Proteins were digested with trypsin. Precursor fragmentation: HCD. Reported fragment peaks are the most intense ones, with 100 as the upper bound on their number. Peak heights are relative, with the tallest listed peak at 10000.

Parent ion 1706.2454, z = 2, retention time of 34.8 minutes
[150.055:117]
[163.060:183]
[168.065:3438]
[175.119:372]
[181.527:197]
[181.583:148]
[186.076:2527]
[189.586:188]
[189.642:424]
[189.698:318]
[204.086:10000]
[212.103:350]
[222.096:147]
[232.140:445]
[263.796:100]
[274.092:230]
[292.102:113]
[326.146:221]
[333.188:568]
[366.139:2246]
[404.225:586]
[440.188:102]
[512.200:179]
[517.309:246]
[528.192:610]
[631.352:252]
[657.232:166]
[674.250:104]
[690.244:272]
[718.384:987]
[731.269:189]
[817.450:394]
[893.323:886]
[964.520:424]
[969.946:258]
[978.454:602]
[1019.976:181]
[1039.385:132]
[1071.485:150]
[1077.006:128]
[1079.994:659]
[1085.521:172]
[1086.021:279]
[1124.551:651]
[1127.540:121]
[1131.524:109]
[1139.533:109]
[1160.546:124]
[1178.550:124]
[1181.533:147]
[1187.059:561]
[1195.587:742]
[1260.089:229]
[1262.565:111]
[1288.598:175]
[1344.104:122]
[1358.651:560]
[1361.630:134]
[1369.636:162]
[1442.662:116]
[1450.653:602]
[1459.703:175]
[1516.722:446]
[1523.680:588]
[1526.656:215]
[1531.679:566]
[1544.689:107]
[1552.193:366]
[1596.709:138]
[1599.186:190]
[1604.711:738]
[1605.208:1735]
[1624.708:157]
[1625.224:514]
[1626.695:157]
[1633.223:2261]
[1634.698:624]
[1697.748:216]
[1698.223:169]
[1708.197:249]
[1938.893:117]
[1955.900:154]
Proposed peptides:
  ITPNNNGTYAC[+57.0215]FVSNLATGR, glycosylated (about 1241 Da of glycan, composition uncertain) (confidence 0.90)
Neutral mass: 3410.476 Da
Fragment assignments: 168.065 oxonium HexNAc-2H2O, 175.119 y1+, 186.076 oxonium HexNAc-H2O, 204.086 oxonium HexNAc, 212.103 int PN, 232.140 y2+, 326.146 int PNN, 333.188 y3+, 366.139 oxonium HexHexNAc, 404.225 y4+, 440.188 int PNNN, 512.200 oxonium HexHexNAcFuc, 517.309 y5+, 528.192 oxonium Hex2HexNAc, 631.352 y6+, 718.384 y7+, 817.450 y8+, 964.520 y9+, 969.946 y18-NH3++, 978.454 y18++, 1019.976 y19-H2O++, 1085.521 Y0++, 1086.021 Y0++ 13C, 1124.551 y10+, 1187.059 Y1++, 1195.587 y11+, 1260.089 Y1+Fuc++, 1288.598 Y2++, 1358.651 y12+, 1361.630 Y2+Fuc++, 1369.636 Y3++, 1442.662 y13-NH3+, 1450.653 Y4++, 1459.703 y13+, 1516.722 y14+, 1531.679 Y5++, 1938.893 b18+, 1955.900 y18+